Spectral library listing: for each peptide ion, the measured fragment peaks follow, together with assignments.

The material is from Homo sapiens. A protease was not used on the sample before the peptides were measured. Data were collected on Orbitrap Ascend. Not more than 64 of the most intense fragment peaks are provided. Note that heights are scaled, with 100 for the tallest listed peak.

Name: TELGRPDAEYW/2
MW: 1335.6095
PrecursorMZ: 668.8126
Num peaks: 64
110.07 3
112.05 6
118.12 4
119.05 2
120.08 12
129.10 3
136.06 7
136.08 31 Y immonium
140.07 3
146.06 6
149.04 3
152.06 4
159.09 10 W immonium
182.08 3
184.07 3
185.09 2
188.07 62
191.12 6
203.10 18 a2+
205.10 22 y1+
219.11 3
221.08 5
225.04 2
231.10 16 b2+
235.12 3
285.01 3
342.02 14
343.02 7
356.07 7
357.07 4
360.03 9
361.03 4
368.16 16 y2+
429.09 7
437.20 3
530.71 2
539.72 3
552.77 2
557.30 9 b5+
650.30 3
659.38 2
659.80 3
659.99 2
681.03 21
709.13 10
717.05 12
739.37 6
769.39 9 b7+
840.42 9 b8+
861.17 12
873.40 6
874.42 3
902.44 11
924.47 3
941.47 17 a9+
969.46 100 b9+
993.44 22 y8+
1023.49 3
1024.52 8
1088.51 3 y9-H2O+
1104.53 22 a10+
1106.53 37 y9+
1114.53 3
1132.53 81 b10+
Confidence: 99%